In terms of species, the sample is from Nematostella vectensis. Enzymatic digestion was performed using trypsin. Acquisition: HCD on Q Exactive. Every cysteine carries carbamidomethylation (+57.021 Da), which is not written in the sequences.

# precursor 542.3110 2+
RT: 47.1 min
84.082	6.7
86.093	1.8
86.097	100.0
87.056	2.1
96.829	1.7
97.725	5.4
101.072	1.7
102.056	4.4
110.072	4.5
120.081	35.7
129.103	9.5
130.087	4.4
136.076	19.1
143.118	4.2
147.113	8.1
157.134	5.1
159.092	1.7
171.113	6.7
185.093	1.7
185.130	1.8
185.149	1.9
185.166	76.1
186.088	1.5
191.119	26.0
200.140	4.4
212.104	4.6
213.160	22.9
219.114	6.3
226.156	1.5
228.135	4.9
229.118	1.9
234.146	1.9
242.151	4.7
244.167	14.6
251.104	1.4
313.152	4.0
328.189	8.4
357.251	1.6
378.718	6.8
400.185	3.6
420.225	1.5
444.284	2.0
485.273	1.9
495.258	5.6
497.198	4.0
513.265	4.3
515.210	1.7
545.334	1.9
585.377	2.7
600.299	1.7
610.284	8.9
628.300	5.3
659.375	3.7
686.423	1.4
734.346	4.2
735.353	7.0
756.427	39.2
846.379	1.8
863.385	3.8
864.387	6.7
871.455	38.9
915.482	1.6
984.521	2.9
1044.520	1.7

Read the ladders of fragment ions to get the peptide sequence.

The precursor sits at m/z 542.3110 with charge 2+, so the neutral mass is 1082.607 Da.

The y-ion series, read from the C-terminus, with a start of 19.018 (water plus a proton):
y1 147.113: +128.095 = K
y2 244.167: +97.054 = P
y3 357.251: +113.084 = L/I
y4 444.284: +87.033 = S
y5 545.334: +101.050 = T
y6 659.375: +114.041 = N
y7 756.427: +97.052 = P
y8 871.455: +115.028 = D
The gap from the last y ion to the whole peptide (MH+) is 212.16, which corresponds to maybe L/I + V; order not shown

Stepping through the b ions from the N-terminus, beginning from a proton (1.007):
b2 213.160: +212.153 = maybe L/I + V; order not shown
b3 328.189: +115.029 = D

That gives [212.153]DPNTSLPK; these steps do not settle the rest. Read L as L or I.

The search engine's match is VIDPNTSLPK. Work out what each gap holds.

VI weighs 212.152, for the gap of 212.153.
Calculated mass 1082.597 Da; observed 1082.607 Da.

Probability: 0.99
Fragment assignments: 84.082 K-NH3 immonium | 86.097 L/I immonium | 87.056 N immonium | 129.103 y1-H2O | 130.087 y1-NH3 | 147.113 y1 | 185.166 a2 | 212.104 internal PN | 213.160 b2 | 226.156 y2-H2O | 229.118 internal ID | 244.167 y2 | 313.152 internal PNT | 328.189 b3 | 357.251 y3 | 378.718 y7^2 | 400.185 internal PNTS | 444.284 y4 | 513.265 internal PNTSL | 545.334 y5 | 659.375 y6 | 756.427 y7 | 871.455 y8